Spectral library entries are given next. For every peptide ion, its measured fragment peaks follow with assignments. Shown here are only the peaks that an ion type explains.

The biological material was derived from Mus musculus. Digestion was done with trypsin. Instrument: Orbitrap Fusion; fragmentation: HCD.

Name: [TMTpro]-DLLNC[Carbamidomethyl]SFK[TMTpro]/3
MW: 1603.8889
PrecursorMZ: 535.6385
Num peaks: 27
120.0807 28 imm F
220.0760 2 int(C[Carbamidomethyl]S-CO)
228.1343 2 int(LN)
230.0595 3 int(C[Carbamidomethyl]S-H2O)
247.0860 2 int(NC[Carbamidomethyl]-CO)
248.0704 2 int(C[Carbamidomethyl]S)
275.0804 4 int(NC[Carbamidomethyl])
299.6991 3 y2 2+
305.2152 8 cleaved tag
420.2427 50 b1
434.2937 2 y1-NH3
451.3213 87 y1
505.3324 11 a2
533.3273 100 b2
598.3906 48 y2
618.4167 9 a3
646.4114 61 b3
667.4105 2 y3-H2O
685.4225 28 y3
732.4598 4 a4
760.4543 29 b4
845.4553 4 y4
892.4939 2 a5
920.4836 4 b5
959.4957 2 y5
989.5059 4 b6-H2O
990.4957 2 b6-NH3
How sure: 99%

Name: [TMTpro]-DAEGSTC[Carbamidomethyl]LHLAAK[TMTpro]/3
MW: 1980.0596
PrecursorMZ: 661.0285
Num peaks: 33
102.0551 11 imm E
110.0714 78 imm H
173.0914 3 int(AE-CO)
185.1289 7 int(LA)
201.0873 11 int(AE)
223.1557 12 int(LH-CO)
251.1508 21 int(LH)
305.2160 14 cleaved tag
420.2446 14 b1
422.2735 14 y5 2+
451.3214 63 y1
491.2818 6 b2
522.3596 41 y2
575.3832 4 y3-H2O
593.3965 100 y3
620.3253 12 b3
638.3036 64 b9 2+
655.0220 5 prec-H2O 3+
677.3459 14 b4
694.8456 19 b10 2+
706.4810 49 y4
730.3655 17 b11 2+
764.3779 13 b5
781.4211 7 y12 2+
843.5388 21 y5
847.4157 16 b6-H2O
865.4259 17 b6
956.6172 6 y6
997.4628 13 a7
1007.4402 10 b7-H2O
1025.4563 50 b7
1110.5408 15 a8
1138.5392 74 b8
How sure: 99%

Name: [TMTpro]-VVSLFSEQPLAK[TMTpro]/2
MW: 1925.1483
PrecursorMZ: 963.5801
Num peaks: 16
120.0812 7 imm F
305.2173 36 cleaved tag
376.2885 21 a1
404.2860 59 b1
451.3235 100 y1
503.3572 20 b2
522.3613 30 y2
590.3867 27 b3
703.4724 21 b4
732.4997 82 y4
850.5451 23 b5
937.5704 14 b6
1048.6024 14 b7-H2O
1066.6233 22 b7
1194.6732 27 b8
1223.6954 14 y8
How sure: 99%

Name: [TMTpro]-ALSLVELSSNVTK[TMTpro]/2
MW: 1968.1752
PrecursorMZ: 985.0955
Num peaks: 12
305.2157 50 cleaved tag
376.2529 41 b1
451.3227 100 y1
489.3404 24 b2
548.3775 23 a3
552.3696 26 y2
576.3689 33 b3
689.4531 30 b4
788.5247 46 b5
917.5644 45 b6
939.5430 42 y6
976.1021 18 prec-H2O 2+
How sure: 99%

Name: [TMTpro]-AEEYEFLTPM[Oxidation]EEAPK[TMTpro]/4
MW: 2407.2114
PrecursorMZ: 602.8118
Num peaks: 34
102.0553 20 imm E
120.0811 44 imm F
136.0760 44 imm Y
171.1135 6 int(TP-CO)
181.0978 11 int(TP-H2O)
199.1081 5 int(TP)
245.0962 27 int(PM[Oxidation])
274.6912 58 y2 2+
277.0869 8 int(M[Oxidation]E)
293.1140 7 int(EY)
305.2155 13 cleaved tag
374.1393 22 int(PM[Oxidation]E)
376.2539 10 b1
406.1294 5 int(M[Oxidation]EE)
451.3220 85 y1
459.2650 5 int(FLTP)
475.1862 6 int(TPM[Oxidation]E)
503.1824 19 int(PM[Oxidation]EE)
505.2966 25 b2
548.3755 100 y2
561.2957 10 y7 2+
574.2197 5 int(PM[Oxidation]EEA)
606.3463 7 a3
619.4129 13 y3
634.3391 60 b3
748.4557 5 y4
769.4047 8 a4
797.4028 28 b4
877.4944 7 y5
926.4466 55 b5
1055.5038 6 b6-H2O
1073.5156 23 b6
1186.5905 9 b7
1269.6412 6 b8-H2O
How sure: 99%

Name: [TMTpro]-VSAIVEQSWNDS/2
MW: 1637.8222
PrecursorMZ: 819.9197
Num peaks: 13
159.0921 49 imm W
305.2158 15 cleaved tag
376.2888 12 a1
404.2842 24 b1
534.3610 9 a3
562.3550 69 b3
647.4443 13 a4
675.4388 100 b4
774.5068 54 b5
903.5524 45 b6
1031.6079 18 b7
1100.6316 22 b8-H2O
1118.6379 14 b8
How sure: 99%